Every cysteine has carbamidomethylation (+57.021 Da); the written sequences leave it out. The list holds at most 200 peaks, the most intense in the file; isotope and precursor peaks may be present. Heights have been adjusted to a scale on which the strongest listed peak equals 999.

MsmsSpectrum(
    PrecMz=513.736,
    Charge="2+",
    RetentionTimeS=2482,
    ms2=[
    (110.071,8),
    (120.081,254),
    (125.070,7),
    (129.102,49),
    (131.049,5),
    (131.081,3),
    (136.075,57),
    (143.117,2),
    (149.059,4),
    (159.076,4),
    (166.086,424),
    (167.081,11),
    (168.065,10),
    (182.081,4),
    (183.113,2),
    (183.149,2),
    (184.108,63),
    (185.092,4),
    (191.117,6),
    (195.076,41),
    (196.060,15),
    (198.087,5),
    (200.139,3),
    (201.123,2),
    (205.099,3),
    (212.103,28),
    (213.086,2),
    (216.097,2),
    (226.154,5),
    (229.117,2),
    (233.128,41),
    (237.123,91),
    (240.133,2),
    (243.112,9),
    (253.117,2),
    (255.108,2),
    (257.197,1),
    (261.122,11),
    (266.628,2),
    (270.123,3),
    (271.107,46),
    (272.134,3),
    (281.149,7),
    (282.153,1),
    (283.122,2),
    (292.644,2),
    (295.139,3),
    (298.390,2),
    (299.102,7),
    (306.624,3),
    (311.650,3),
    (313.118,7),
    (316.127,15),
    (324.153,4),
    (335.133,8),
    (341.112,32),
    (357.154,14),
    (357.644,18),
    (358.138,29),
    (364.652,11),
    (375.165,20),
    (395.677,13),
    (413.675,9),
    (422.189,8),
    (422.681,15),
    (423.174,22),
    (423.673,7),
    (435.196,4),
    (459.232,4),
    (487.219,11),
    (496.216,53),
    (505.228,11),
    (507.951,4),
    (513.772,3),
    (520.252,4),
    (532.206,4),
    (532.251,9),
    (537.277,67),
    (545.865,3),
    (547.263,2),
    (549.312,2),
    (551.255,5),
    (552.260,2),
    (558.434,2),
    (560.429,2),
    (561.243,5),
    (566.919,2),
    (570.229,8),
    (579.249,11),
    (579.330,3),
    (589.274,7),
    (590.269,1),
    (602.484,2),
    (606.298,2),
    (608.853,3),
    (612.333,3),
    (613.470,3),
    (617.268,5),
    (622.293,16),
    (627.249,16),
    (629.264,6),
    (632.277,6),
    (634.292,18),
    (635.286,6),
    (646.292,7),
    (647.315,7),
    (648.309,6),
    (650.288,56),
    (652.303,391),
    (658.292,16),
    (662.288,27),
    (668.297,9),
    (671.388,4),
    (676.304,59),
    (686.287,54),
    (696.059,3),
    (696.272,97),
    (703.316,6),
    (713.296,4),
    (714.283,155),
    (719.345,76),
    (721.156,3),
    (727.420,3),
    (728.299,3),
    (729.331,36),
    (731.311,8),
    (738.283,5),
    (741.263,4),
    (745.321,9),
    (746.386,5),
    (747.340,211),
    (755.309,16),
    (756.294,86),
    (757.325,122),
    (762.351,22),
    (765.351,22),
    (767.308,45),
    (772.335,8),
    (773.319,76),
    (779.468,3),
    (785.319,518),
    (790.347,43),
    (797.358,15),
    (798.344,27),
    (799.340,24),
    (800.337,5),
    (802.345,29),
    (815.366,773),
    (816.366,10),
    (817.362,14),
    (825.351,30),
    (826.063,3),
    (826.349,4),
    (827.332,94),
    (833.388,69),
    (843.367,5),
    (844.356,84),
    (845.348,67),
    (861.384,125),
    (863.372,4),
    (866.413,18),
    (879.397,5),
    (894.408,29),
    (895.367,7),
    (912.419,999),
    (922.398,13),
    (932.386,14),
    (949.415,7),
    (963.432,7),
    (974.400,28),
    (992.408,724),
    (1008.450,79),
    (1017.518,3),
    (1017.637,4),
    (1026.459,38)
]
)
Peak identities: y8 (912.42) | y7 (815.37) | y1 (166.09) | y6 (652.30) | immonium F (120.08) | b8 (861.38) | y2 (237.12) | b8-17 (844.36) | b7-17 (773.32) | a8 (833.39) | y5 (537.28) | a2 (184.11) | int(PYDRGS) (676.30) | immonium Y (136.08) | b6-17 (686.29) | b7 (790.35) | b2-17 (195.08) | int(PY-28) (233.13) | prec (1026.46) | y8-18 (894.41) | b3-17 (358.14) | b2 (212.10) | y7-17 (798.34) | y7-17 isotope (799.34) | a7 (762.35) | b3 (375.17) | y6-18 (634.29) | b8-17^2 (422.68) | y7-18 (797.36) | b3-18 (357.15) | b7^2 (395.68) | int(PY) (261.12) | y7 isotope (816.37) | int(PYDR) (532.25) | b7-18 (772.34) | b8-18^2 (422.19) | int(PYDRG) (589.27) | b5 (646.29) | b6 (703.32) | b5-17 (629.26) | y7-17 2nd isotope (800.34) | b8-18 (843.37) | int(GSA-18) (198.09) | y5-17 (520.25) | int(YDR) (435.20) | int(SA) (159.08) | y3 (324.15) | int(SA-28) (131.08) | int(DR) (272.13) | int(GSA) (216.10)
Candidate: NPYDRGSAF
Reliability: firm, 99%
Modified residues: none; Elemental formula: C45H63N13O15; Calculated monoisotopic mass: 1025.4567 Da; Matched intensity: 56%; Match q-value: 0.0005; From protein: ATP-dependent RNA helicase DDX1 (DDX1, Q92499); Residues: 94-102; Neutral mass: 1025.457 Da; Order taken from the database: none

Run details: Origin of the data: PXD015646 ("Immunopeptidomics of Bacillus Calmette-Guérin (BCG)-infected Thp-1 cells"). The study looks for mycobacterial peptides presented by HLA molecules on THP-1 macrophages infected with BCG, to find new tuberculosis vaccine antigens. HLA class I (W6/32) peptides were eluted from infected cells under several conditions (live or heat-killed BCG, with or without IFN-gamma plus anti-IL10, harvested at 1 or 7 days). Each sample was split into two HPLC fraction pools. Digestion enzyme: none used. The instrument was Orbitrap Fusion Lumos.